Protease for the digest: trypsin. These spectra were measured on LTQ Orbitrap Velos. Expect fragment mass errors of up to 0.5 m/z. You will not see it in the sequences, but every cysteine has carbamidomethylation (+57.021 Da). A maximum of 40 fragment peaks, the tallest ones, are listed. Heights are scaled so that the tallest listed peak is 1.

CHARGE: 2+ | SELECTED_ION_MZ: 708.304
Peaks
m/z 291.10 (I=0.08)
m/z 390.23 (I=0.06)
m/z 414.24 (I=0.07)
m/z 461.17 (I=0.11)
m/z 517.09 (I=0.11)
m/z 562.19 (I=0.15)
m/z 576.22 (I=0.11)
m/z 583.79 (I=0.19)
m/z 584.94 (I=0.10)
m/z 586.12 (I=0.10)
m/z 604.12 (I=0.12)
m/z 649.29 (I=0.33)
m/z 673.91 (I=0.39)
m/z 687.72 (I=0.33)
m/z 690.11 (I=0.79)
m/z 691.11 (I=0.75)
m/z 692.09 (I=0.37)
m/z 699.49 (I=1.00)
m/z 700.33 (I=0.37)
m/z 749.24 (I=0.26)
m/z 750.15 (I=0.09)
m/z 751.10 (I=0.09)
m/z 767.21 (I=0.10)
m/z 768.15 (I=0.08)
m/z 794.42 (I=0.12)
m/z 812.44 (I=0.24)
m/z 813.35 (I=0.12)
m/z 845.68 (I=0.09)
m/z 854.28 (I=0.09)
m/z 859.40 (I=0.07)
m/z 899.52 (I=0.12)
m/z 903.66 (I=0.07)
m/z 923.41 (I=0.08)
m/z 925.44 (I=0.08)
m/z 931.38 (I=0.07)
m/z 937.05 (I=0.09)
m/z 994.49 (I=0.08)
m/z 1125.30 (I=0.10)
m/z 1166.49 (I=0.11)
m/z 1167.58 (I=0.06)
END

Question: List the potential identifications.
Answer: {"(pyro)-QEM(ox)ESYSTGLGSK": "almost certain, 99%"}

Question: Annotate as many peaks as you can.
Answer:
291.10: y3
461.17: y5
562.19: y6
649.29: y7
812.44: y8
899.52: y9
517.09: b4
604.12: b5
767.21: b6
854.28: b7
1125.30: b10
794.42: y8-H2O
749.24: b6-H2O
576.22: a5
699.49: p-H2O^2+
813.35: y8 M+1

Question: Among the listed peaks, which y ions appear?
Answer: y3, y5, y6, y7, y8 and y9.